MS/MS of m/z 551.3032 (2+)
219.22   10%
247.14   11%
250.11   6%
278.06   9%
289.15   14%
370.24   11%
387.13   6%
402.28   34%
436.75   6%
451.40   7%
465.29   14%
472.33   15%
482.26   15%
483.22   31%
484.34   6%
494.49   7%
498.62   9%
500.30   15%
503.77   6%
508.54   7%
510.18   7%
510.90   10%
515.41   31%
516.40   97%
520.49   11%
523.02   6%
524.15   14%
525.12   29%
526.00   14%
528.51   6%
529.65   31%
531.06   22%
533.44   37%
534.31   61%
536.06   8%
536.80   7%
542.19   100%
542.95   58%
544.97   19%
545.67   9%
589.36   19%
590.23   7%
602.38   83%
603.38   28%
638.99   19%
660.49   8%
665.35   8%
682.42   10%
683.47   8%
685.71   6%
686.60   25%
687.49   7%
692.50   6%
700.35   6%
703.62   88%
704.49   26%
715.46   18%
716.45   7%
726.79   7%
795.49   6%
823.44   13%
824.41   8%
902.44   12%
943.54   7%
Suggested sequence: GTGGNISILNR (0.99)
Mods: none
Elemental formula: C45H80N16O16
Theoretical neutral mass: 1100.5938 Da
Intensity explained: 36%
Bonds covered: 7 of 10
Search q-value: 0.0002
From protein: Fuculose phosphate aldolase (B2M23_01225, A0AAC9QRC3)
Species: Eubacterium limosum
Observed mass: 1100.592 Da
Labelled peaks: 542.19 precursor-18(2+), 602.38 y5, 402.28 y3, 483.22 b6-17, 515.41 y4, 603.38 y5 13C, 715.46 y6, 472.33 y9(2+) or a6, 500.30 b6, 482.26 b6-18, 289.15 y2, 370.24 b5-17, 682.42 b8-18, 943.54 y9, 716.45 y6 13C, 484.34 b6-17 13C, 700.35 b8, 523.02 y10(2+), 795.49 b9-18, 387.13 b5

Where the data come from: The specimen is from Eubacterium limosum. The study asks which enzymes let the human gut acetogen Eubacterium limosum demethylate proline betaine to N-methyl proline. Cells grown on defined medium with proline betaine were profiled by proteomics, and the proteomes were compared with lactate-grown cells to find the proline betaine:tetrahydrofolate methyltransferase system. Conditions of this sample: strain: ATCC 8486; material: cells; medium: defined medium with 50 mM proline betaine; treatment: growth substrate proline betaine. Digestion protease: trypsin. Measured on Orbitrap Fusion. Fragments were measured at unit resolution, so match them within 0.5 m/z.